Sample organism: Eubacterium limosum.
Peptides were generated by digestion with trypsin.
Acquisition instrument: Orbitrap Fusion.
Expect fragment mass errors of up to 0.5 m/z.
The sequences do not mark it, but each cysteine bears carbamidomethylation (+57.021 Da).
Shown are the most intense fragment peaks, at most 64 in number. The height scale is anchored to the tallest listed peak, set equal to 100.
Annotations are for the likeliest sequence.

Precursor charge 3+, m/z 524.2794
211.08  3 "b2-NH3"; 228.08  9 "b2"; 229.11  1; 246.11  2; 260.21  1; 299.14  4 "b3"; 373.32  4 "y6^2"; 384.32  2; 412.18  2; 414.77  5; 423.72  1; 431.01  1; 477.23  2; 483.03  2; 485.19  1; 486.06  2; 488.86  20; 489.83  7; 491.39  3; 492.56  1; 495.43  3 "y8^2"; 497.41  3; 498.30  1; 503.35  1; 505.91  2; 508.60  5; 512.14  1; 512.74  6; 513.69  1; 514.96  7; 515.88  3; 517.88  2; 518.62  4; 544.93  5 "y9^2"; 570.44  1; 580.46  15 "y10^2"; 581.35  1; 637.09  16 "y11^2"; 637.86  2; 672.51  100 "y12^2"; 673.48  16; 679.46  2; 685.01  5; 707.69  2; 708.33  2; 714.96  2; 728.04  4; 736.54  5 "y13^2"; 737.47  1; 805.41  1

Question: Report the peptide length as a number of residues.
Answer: Number of residues: 14.

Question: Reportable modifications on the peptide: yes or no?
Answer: No modification to report.

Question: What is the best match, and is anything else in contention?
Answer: VQAIAVEDDRVEAR, secure

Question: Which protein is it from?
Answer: NimC/NimA family protein (B2M23_18960, A0AAC9QWQ9), residues 72 to 85; number of other genes with the same peptide: 1.

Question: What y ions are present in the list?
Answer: y6, y8, y9, y10, y11, y12 and y13.

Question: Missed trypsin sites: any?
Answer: n = 1; after R10.

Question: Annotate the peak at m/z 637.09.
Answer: m/z 637.09 is labelled y11^2, which refers to the last 11 residues (IAVEDDRVEAR), charge 2+.